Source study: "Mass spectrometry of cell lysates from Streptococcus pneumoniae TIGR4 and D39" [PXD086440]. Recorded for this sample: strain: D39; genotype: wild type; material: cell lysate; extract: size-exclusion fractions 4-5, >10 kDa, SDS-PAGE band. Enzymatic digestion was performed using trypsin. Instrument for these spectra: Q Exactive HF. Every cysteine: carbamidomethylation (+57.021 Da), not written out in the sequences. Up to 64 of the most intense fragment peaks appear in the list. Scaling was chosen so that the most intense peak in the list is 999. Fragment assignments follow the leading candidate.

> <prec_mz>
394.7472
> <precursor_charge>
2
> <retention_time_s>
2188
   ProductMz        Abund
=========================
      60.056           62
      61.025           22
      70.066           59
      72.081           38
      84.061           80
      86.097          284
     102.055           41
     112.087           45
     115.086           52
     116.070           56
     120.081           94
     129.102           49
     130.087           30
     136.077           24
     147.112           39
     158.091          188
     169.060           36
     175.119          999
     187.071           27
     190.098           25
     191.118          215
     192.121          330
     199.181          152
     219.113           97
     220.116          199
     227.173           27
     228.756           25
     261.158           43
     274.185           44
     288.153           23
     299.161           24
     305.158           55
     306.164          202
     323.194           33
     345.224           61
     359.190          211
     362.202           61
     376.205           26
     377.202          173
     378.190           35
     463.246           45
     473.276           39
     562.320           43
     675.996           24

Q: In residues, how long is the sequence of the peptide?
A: A total of 8 residues.

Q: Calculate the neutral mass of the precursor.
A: 787.480 Da, i.e. (m/z − 1.00728) × 2.

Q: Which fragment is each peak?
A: 147.112: y1; 261.158: y3; 362.202: y4; 463.246: y5; 562.320: y6; 227.173: b2; 129.102: y1-H2O; 130.087: y1-NH3; 199.181: a2; 72.081: imm. V; 86.097: imm. L/I

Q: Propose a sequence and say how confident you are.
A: LIVTTGGK, 99%

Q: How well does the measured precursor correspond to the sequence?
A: The calculated m/z comes out at 394.7475, for an error of -0.6 ppm.

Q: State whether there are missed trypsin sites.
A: There are none.